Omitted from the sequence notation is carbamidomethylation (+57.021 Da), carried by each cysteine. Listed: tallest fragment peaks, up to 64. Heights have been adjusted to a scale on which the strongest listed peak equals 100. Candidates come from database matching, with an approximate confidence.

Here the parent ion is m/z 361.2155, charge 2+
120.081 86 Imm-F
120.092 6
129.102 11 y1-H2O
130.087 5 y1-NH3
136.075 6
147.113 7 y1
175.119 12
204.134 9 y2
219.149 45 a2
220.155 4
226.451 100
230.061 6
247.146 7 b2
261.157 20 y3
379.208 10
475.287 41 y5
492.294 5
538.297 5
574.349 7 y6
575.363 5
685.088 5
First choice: FVITGGK [0.98]
Modified residues: none; Elemental formula: C34H56N8O9; Calculated monoisotopic mass: 720.4170 Da; Precursor error: -0.8 ppm; Intensity explained: 59%; Bond coverage: 5 of 6; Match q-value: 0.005; Source protein: Collagen alpha-3(VI) chain (COL6A3, P12111); Protein's organism: Homo sapiens; Cleavage: one end was not made by the enzyme; Stretches of unproven order: I3-T4

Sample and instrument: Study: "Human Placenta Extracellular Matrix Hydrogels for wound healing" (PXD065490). Biological source: Homo sapiens. Sample details: material: decellularized placental extracellular matrix. The sample was digested using trypsin. MS used: Orbitrap Exploris 480.